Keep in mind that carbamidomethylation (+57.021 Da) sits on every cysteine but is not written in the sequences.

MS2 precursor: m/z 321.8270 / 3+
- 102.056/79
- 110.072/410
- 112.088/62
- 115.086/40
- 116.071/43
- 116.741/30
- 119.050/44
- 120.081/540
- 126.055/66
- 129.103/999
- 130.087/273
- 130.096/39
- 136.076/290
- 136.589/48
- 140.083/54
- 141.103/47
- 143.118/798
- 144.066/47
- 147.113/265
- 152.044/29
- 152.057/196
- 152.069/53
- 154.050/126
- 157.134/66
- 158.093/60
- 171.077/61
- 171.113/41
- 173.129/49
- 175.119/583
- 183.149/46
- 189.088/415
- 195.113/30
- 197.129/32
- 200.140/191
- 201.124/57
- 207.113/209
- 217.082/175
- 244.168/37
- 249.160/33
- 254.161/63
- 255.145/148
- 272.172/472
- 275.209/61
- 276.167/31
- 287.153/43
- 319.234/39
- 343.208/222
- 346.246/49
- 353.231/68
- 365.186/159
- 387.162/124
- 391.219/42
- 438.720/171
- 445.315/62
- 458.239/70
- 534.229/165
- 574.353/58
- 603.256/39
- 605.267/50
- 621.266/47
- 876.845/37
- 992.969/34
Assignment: SFRDDAPR [confident]
PTMs: none
Molecular formula: C40H62N14O14
Monoisotopic mass: 962.4570 Da
Precursor mass error: +2.3 ppm
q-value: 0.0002
Source protein: RRM domain-containing protein (NCU07421, Q7S1F3)
Species: Neurospora crassa
Neutral mass: 962.459 Da
Residues the ladder does not order: R3-D4
Peak labels: [(112.088, "imm(R-NH3)"), (120.081, "imm(F)"), (136.589, "y2++"), (158.093, "y1-NH3+"), (175.119, "y1+"), (207.113, "a2+"), (254.161, "y2-H2O+"), (255.145, "y2-NH3+"), (272.172, "y2+"), (343.208, "y3+"), (365.186, "y6++"), (387.162, "RDD internal"), (438.720, "y7++"), (458.239, "y4+"), (534.229, "FRDD internal"), (603.256, "b5-H2O+"), (621.266, "b5+")]

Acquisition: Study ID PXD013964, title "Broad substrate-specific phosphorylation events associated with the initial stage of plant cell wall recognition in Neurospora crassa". The sample was taken from Neurospora crassa. The sample: strain: FGSC 2489; genotype: wild type; medium: Vogel's salts, pre-grown on 2% sucrose; treatment: D-galacturonic acid + L-rhamnose; dose: 1 mM each; time: 2 minute. Protease for the digest: trypsin. The instrument was Q Exactive.